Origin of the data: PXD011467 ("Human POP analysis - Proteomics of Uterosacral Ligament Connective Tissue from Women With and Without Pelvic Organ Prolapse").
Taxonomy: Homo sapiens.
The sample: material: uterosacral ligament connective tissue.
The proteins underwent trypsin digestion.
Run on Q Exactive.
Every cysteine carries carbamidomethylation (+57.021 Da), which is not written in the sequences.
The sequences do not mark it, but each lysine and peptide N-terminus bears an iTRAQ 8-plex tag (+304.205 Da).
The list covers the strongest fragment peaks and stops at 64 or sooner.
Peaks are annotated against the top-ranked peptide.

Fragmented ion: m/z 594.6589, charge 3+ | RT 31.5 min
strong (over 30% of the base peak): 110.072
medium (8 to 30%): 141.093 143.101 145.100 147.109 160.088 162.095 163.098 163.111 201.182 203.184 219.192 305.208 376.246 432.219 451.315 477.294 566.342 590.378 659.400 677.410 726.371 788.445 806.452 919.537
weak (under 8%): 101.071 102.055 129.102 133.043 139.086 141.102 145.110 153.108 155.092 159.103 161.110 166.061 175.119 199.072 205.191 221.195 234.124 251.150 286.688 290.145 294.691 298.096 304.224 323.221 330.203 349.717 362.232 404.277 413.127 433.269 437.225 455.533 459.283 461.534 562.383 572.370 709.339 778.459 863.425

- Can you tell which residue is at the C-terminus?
  Lysine (K).

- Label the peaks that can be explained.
  451.32 (y1), 566.34 (y2), 726.37 (y3), 863.43 (y4), 432.22 (y4++), 376.25 (b1), 477.29 (b2), 590.38 (b3), 677.41 (b4), 806.45 (b5), 919.54 (b6), 709.34 (y3-NH3), 459.28 (b2-H2O), 572.37 (b3-H2O), 659.40 (b4-H2O), 788.45 (b5-H2O), 562.38 (a3), 778.46 (a5), 251.15 (LH internal), 298.10 (HC internal), 102.06 (imm. E), 110.07 (imm. H), 133.04 (imm. C(cam)), 305.21 (intact tag)

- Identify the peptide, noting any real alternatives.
  * ATLSELHCDK (confidence 99%)

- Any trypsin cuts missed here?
  None.

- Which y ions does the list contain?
  y1, y2, y3 and y4.

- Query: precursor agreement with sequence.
  The calculated value is m/z 594.6607, and the resulting error is -3.0 ppm.